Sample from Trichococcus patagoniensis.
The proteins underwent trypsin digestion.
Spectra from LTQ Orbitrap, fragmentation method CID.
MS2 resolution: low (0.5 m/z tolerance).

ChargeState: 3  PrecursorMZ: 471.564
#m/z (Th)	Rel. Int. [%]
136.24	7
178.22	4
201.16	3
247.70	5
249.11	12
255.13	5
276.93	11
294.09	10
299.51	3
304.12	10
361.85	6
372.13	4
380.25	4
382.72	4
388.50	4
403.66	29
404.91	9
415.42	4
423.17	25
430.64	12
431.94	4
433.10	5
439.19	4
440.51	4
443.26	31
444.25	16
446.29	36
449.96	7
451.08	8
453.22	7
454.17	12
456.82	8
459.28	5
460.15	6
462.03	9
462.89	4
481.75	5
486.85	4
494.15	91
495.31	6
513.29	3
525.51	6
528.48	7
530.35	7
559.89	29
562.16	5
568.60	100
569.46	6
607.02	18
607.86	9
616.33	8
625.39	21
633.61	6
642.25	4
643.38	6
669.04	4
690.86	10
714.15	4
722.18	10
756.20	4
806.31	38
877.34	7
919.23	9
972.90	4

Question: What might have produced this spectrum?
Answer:
1. YIREEDLAEM(+15.99)K [99%]

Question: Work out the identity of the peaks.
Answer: 294.09 is y(2), 423.17 is y(3), 494.15 is y(4), 607.02 is y(5), 304.12 is y(5)(2+), 722.18 is y(6), 568.60 is y(9)(2+), 625.39 is y(10)(2+), 276.93 is b(2), 433.10 is b(3), 562.16 is b(4), 806.31 is b(6), 403.66 is b(6)(2+), 919.23 is b(7), 460.15 is b(7)(2+), 633.61 is b(10)(2+), 451.08 is b(7)-18(2+), 249.11 is a(2), 404.91 is y(3)-18 or a(3), 559.89 is y(9)-18(2+) or b(9)(2+), 495.31 is y(4) isotope, 607.86 is y(5) isotope

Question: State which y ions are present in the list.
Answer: y2, y3, y4, y5, y6, y9 and y10.